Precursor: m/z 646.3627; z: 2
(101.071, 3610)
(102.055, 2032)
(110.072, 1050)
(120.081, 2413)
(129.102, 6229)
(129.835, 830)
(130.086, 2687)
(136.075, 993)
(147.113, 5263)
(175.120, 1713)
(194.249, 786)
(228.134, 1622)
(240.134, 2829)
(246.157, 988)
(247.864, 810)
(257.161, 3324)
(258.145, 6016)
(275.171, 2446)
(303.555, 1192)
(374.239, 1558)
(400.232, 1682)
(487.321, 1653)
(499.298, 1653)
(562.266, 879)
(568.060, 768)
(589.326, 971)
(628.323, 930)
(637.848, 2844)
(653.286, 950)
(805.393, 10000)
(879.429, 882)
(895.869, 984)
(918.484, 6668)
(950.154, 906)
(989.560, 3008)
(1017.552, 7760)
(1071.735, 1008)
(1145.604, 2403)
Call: RVFWTDIVQK
Reliability: 0.99
Modified residues: none
Chemical formula: C61H94N16O15
Precursor mass error: +1.8 ppm
Cleavages seen: 5 of 9
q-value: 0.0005
Source protein: Low-density lipoprotein receptor-related protein 2 (LRP2, F1N6H1)
Residues: 438-447
Protein's organism: Bos taurus
Labelled peaks:
y1: 147.113
y2: 275.171
y3: 374.239
y4: 487.321
b4: 589.326
b6: 805.393
b7: 918.484
b8: 1017.552
b9: 1145.604
y1-H2O: 129.102
y1-NH3: 130.086
y2-H2O: 257.161
y2-NH3: 258.145
a8: 989.560
p-NH3²⁺: 637.848
internal VQ: 228.134
immonium Q: 101.071
immonium F: 120.081

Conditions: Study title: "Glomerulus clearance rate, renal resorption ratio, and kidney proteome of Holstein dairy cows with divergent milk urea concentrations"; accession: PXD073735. Sample: Bos taurus. Protease: trypsin. Recorded on Q Exactive HF.